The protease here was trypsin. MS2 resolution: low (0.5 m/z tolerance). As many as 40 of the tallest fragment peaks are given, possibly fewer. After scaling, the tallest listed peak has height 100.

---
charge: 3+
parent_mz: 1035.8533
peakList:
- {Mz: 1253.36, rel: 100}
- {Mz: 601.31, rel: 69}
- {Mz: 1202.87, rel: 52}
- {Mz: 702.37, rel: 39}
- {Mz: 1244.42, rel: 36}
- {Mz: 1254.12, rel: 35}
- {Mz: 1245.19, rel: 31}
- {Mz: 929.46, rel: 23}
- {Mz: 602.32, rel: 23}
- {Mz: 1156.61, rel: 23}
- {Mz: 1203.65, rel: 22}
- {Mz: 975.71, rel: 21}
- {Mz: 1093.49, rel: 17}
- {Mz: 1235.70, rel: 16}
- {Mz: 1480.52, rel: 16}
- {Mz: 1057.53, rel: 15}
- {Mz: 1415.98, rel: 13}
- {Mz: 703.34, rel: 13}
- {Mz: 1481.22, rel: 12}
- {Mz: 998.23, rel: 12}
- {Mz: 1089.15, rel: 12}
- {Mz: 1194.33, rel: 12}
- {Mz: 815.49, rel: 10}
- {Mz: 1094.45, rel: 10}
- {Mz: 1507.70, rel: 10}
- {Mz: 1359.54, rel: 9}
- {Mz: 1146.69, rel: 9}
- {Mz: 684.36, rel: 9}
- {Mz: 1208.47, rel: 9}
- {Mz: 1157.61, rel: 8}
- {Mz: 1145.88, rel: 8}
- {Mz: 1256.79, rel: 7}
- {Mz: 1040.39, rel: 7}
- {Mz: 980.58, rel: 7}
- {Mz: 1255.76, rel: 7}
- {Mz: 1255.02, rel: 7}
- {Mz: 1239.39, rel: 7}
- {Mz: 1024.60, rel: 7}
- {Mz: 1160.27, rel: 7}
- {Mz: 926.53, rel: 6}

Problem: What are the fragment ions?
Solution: 601.31 y5, 702.37 y6 +T, 815.49 y7 +I, 929.46 y8 +N, 1057.53 y9 +Q, 1156.61 y10 +V, 1255.76 y11 +V, 980.58 b8, 1093.49 b9 +I, 1208.47 b10 +D, 1507.70 b12 +WI, 975.71 b16²⁺, 1089.15 b18²⁺ +VQ, 1145.88 b19²⁺ +N, 1202.87 b20²⁺ +I, 1253.36 b21²⁺ +T, 1359.54 b23²⁺ +PD, 1415.98 b24²⁺ +L, 1480.52 b25²⁺ +E, 684.36 y6-H2O, 998.23 y17-H2O²⁺, 602.32 y5 13C, 703.34 y6 13C, 1094.45 b9 13C, 1157.61 y10 13C

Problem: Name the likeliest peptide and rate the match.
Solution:
1) AELEKDYMIDWITNQVVQNITPDLEK	confident, 99%

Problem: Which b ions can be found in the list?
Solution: b8, b9, b10, b12, b16, b18, b19, b20, b21, b23, b24 and b25.

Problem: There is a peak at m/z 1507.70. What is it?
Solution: The peak at m/z 1507.70 comes from b12, that is, the first 12 residues (AELEKDYMIDWI), charge 1+.